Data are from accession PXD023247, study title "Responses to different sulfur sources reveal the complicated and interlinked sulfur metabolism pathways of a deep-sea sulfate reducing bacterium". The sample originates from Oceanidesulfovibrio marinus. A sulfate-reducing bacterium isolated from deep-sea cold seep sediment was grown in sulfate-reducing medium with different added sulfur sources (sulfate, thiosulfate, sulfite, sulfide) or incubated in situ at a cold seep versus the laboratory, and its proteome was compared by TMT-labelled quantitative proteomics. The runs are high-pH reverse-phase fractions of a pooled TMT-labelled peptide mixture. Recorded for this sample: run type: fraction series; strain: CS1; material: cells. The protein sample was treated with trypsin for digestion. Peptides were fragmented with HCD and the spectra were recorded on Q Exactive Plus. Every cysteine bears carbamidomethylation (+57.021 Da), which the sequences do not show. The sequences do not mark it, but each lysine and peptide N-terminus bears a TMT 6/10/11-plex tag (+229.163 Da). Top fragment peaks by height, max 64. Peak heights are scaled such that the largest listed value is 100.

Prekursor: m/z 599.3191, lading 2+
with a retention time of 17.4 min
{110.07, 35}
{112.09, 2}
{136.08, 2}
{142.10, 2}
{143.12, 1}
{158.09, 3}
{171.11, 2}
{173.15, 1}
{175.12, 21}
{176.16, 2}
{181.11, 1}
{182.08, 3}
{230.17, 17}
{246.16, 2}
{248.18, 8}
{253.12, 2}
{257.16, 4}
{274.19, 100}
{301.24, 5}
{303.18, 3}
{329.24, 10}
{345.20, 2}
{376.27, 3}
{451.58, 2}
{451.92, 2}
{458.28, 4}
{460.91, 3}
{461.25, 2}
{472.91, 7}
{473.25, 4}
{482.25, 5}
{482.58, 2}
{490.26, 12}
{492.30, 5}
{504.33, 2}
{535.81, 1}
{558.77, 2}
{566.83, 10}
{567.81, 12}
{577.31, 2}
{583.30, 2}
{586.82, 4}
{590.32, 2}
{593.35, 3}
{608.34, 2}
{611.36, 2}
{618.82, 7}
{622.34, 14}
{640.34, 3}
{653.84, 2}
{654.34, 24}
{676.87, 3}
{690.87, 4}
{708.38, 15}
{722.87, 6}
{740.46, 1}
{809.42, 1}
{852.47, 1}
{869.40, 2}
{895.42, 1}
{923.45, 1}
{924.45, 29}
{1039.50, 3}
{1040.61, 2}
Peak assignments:
mz,ion
274.19,y2
924.45,b6
175.12,y1
230.17,intact tag
708.38,b4
490.26,y4
329.24,b1
301.24,a1
492.30,b2
257.16,y2-NH3
593.35,b3
158.09,y1-NH3
136.08,immonium Y
869.40,y7
112.09,immonium R-NH3
590.32,parent-H2O²⁺
809.42,b5
Likeliest peptide: VYTN[+0.9840]TDVR, firm
Formula: C49[13C]4H85N12[15N]O18 | Matched intensity: 53% | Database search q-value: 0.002 | Organism: Oceanidesulfovibrio marinus | Neutral mass: 1196.624 Da